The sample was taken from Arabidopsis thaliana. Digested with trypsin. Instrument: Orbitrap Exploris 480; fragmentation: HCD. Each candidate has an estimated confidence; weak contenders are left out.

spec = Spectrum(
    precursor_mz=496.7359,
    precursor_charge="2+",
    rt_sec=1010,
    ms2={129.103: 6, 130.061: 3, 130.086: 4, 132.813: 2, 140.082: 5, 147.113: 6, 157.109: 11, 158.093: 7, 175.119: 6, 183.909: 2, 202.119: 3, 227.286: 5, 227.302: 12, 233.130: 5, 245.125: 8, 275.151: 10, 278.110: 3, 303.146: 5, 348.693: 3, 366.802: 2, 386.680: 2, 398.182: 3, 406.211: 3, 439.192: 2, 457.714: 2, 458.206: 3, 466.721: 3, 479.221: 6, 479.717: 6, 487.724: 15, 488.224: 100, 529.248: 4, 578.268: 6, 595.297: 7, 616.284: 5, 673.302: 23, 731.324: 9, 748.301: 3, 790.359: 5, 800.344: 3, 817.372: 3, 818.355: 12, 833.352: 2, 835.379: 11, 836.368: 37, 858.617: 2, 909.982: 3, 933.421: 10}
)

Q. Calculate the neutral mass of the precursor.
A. 991.457 Da [(m/z − 1.00728) × 2].

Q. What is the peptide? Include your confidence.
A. RYGSGGH[+15.9949]SR (prob. 90%)

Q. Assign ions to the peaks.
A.
175.119  y1
529.248  y5
616.284  y6
673.302  y7
836.368  y8
578.268  b6
731.324  b7
818.355  b8
157.109  y1-H2O
158.093  y1-NH3
245.125  y2-NH3
398.182  y3-NH3
303.146  b2-NH3
800.344  b8-H2O
790.359  a8
488.224  p-NH3^2

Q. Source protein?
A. Dynamin-2B (DRP2B, Q9LQ55), residues 872 to 880; it is shared, with other genes numbering 3.

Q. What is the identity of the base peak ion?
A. The m/z 488.224 peak is p-NH3^2, meaning the whole peptide after loss of ammonia.